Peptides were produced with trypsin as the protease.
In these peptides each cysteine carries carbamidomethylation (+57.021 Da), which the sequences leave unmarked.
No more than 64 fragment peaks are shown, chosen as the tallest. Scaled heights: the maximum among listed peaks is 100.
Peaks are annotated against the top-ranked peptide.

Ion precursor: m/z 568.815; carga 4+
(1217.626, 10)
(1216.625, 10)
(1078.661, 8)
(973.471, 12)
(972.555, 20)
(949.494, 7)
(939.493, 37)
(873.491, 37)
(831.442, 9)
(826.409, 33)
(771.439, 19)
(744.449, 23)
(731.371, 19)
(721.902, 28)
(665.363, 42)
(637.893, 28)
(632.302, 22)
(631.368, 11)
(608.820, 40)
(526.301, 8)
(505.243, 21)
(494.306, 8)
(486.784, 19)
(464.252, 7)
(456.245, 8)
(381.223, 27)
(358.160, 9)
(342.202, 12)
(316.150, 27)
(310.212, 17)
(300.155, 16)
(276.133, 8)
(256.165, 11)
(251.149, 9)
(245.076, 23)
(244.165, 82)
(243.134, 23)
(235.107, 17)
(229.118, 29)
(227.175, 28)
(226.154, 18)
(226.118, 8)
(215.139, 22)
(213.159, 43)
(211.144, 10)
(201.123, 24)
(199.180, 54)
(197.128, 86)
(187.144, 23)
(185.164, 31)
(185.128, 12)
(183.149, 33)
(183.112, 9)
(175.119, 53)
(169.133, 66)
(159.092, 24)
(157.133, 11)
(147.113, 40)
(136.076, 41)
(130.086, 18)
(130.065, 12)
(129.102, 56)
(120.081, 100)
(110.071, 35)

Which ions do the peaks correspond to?
147.11	y1 +K
244.17	y2 +P
381.22	y3 +H
494.31	y4 +L
631.37	y5 +H
744.45	y6 +L
873.49	y7 +E
972.56	y8 +V
486.78	y8^2
1216.63	y10 +DE
608.82	y10^2
665.36	y11^2 +I
721.90	y12^2 +L
771.44	y13^2 +V
185.13	b2 +IA
300.16	b3 +D
632.30	b6 +FQG
731.37	b7 +V
129.10	y1-18
130.09	y1-17
226.15	y2-18
157.13	a2
256.17	internal GVV
342.20	internal LID
358.16	internal IDE
110.07	H immonium
120.08	F immonium
1217.63	y10 13C

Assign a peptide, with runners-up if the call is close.
IADFQGVVLIDEVELHLHPK (99%)